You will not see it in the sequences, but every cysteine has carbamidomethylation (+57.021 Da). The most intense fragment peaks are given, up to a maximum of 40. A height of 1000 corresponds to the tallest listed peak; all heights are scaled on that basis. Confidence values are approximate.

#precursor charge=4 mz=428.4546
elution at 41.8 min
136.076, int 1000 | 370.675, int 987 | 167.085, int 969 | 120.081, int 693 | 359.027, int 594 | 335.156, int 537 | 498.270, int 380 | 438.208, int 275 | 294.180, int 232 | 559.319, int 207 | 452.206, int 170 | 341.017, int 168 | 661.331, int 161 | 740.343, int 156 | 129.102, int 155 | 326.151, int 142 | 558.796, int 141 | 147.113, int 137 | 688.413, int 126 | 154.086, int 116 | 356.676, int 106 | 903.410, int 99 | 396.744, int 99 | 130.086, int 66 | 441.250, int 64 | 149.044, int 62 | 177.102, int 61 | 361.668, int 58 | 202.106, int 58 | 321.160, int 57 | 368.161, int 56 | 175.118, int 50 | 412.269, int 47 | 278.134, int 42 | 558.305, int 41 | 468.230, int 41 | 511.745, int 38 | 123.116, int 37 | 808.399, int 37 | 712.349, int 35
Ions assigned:
m/z 147.113: y1 +K
m/z 294.180: y2 +F
m/z 441.250: y3 +F
m/z 498.270: y4 +G
m/z 661.331: y5 +Y
m/z 808.399: y6 +F
m/z 468.230: b4
m/z 278.134: b5(2+) +S
m/z 335.156: b6(2+) +N
m/z 740.343: b7 +A
m/z 370.675: b7(2+)
m/z 903.410: b8 +Y
m/z 452.206: b8(2+)
m/z 129.102: y1-H2O
m/z 130.086: y1-NH3
m/z 326.151: b6-H2O(2+)
m/z 361.668: b7-H2O(2+)
m/z 712.349: a7
m/z 368.161: FYG internal
m/z 120.081: imm(F)
m/z 136.076: imm(Y)
Plausible peptides:
1. RSSHSNAYFYGFFK (99%)
Mods: none; Molecular formula: C81H107N21O21; Theoretical neutral mass: 1709.7950 Da; Error: -3.4 ppm; Share of listed intensity explained: 62%; Bonds covered: 10 of 13; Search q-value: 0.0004; Protein match: CAAX prenyl protease 1 homolog (ZMPSTE24, O75844); Protein's organism: Homo sapiens

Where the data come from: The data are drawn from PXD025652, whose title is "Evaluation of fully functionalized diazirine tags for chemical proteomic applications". The analysed material came from Homo sapiens. Digest: trypsin. Instrument: Orbitrap Fusion Lumos, HCD.